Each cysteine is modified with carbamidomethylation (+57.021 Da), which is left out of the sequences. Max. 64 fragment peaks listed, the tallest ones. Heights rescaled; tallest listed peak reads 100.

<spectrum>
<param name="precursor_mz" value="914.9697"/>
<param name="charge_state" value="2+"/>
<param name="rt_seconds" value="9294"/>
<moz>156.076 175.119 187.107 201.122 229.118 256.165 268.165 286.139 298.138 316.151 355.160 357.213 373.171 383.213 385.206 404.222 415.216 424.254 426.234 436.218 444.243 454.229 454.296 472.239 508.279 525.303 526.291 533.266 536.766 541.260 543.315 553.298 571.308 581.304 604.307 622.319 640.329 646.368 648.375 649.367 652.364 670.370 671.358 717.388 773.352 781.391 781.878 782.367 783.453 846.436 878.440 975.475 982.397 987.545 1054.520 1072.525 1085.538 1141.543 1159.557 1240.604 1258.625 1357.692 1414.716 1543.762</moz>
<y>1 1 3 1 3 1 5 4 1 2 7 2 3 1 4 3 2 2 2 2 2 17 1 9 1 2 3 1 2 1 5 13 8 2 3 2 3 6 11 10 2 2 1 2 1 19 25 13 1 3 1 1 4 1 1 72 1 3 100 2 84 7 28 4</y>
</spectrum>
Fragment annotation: 175.119: y1 +R, 404.222: y4 +SAA, 533.266: y5 +E, 604.307: y6 +A, 717.388: y7 +L, 846.436: y8 +E, 975.475: y9 +E, 1072.525: y10 +P, 536.766: y10++, 1159.557: y11 +S, 1258.625: y12 +V, 1357.692: y13 +V, 1414.716: y14 +G, 1543.762: y15 +E, 187.107: b2 +VS, 415.216: b4 +VE, 472.239: b5 +G, 571.308: b6 +V, 670.370: b7 +V, 1054.520: y10-H2O, 1141.543: y11-H2O, 1240.604: y12-H2O, 268.165: b3-H2O, 454.229: b5-H2O, 553.298: b6-H2O, 652.364: b7-H2O, 444.243: a5, 543.315: a6, 201.122: VE-CO internal, 229.118: VE internal, 256.165: GVV internal, 286.139: VEG internal, 298.138: SVE-H2O internal, 316.151: SVE internal, 373.171: SVEG internal, 385.206: VEGV internal
Matches:
* VSVEGVVSPEELAESAAR [firm]
Molecular formula: C77H129N21O30 | Bonds covered: 14 of 17 | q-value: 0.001 | Measured neutral mass: 1827.925 Da | Residues the ladder does not order: V1-S2, S15-A17

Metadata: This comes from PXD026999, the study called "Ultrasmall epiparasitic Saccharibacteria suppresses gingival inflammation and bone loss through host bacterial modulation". Organism: Schaalia odontolytica. Experimental condition: material: cell wall; medium: brain heart infusion (BHI) broth; time: 24 h growth; extract: mutanolysin-released cell wall proteins. Proteins were digested with trypsin. Data were collected on Orbitrap Fusion.